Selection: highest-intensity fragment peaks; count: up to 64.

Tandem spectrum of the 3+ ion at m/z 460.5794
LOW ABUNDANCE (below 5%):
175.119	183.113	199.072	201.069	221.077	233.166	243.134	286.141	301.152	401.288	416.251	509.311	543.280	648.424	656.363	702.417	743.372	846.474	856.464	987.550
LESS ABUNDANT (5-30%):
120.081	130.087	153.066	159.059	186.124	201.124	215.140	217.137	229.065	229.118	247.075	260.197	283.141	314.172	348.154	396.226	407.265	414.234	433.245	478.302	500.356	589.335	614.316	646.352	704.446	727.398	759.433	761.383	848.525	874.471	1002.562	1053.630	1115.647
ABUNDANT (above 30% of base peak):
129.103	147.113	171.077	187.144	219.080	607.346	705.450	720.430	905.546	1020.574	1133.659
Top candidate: DMLDGKLEAFIK [very strong]
Modifications: none | Theoretical neutral mass: 1378.7166 Da | Error: -0.2 ppm | Share of listed intensity explained: 65% | Backbone bonds with an ion: 10 of 11 | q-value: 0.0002 | Source protein: Protein disulfide-isomerase (LOC113501793, A0A7E5WEJ6)
Peak identities:
immonium F 120.081
y1-H2O 129.103
y1-NH3 130.087
y1 147.113
internal-GK 186.124
internal-LD-CO 201.124
internal-LE-CO 215.140
a2 219.080
b2-H2O 229.065
internal-LD 229.118
internal-LE 243.134
b2 247.075
y2 260.197
internal-LDG 286.141
internal-DGK 301.152
internal-LEA 314.172
internal-EAF 348.154
y3 407.265
internal-LDGK 414.234
y7-NH3++ 416.251
y4 478.302
y5-H2O 589.335
y5 607.346
y6-H2O 702.417
y6 720.430
y7 848.525
y8 905.546
y9-H2O 1002.562
y9 1020.574
y10-H2O 1115.647
y10 1133.659

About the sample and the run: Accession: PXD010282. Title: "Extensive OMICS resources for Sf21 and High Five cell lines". Organisms in this study: Spodoptera frugiperda and Trichoplusia ni. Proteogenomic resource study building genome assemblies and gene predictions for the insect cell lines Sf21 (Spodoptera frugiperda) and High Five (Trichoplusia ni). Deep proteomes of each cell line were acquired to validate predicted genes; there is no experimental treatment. Sample conditions: strain: High Five; material: cells; extract: tryptic peptides, high pH reversed-phase prefractionated; method: MaxQuant Andromeda peak list, HCD FTMS. Enzyme: trypsin. Fragment peaks have been charge-reduced to 1+ wherever their charge could be determined.